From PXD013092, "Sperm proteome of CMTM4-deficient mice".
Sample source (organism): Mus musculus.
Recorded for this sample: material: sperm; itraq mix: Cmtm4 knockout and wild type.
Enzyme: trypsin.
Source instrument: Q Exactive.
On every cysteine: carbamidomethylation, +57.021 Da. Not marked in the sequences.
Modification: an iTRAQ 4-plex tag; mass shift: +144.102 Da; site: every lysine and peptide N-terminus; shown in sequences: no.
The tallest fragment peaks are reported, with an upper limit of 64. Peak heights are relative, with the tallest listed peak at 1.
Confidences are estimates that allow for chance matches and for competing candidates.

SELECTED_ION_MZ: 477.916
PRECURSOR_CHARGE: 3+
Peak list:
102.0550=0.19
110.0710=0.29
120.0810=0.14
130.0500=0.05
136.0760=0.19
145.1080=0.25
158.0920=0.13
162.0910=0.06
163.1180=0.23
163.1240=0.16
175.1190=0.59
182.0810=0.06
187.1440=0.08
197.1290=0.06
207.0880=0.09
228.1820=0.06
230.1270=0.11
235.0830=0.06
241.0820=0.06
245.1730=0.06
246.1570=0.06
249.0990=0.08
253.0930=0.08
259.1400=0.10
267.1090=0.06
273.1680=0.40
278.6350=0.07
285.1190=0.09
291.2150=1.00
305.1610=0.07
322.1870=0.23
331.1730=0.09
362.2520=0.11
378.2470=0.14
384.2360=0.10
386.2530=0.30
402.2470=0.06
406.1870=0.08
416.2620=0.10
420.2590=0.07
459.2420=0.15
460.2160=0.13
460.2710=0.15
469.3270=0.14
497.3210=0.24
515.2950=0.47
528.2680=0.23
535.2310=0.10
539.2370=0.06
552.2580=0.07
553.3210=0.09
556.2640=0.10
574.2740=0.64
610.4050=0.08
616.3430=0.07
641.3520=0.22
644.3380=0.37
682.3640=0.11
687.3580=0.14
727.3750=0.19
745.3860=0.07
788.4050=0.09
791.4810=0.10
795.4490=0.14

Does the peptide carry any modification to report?
Nope.

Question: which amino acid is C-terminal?
It is arginine (R).

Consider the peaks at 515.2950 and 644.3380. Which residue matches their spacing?
Gap: 129.0430 | Match: glutamate (E) | Residue mass: 129.0426

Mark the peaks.
- 175.1190: y1
- 246.1570: y2
- 788.4050: y6
- 273.1680: b1
- 386.2530: b2
- 515.2950: b3
- 644.3380: b4
- 158.0920: y1-NH3
- 641.3520: y5-H2O
- 245.1730: a1
- 616.3430: a4
- 102.0550: imm. E
- 145.1080: whole tag

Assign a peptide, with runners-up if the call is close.
1. QLEEERQEAR (98%)

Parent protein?
Trafficking protein particle complex subunit 9 (Trappc9, Q3U0M1), residues 965 to 974.

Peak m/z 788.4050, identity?
Ion: y6. m/z: 788.4050. Corresponds to the last 6 residues (ERQEAR), charge 1+.

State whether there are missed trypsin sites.
1: after R6.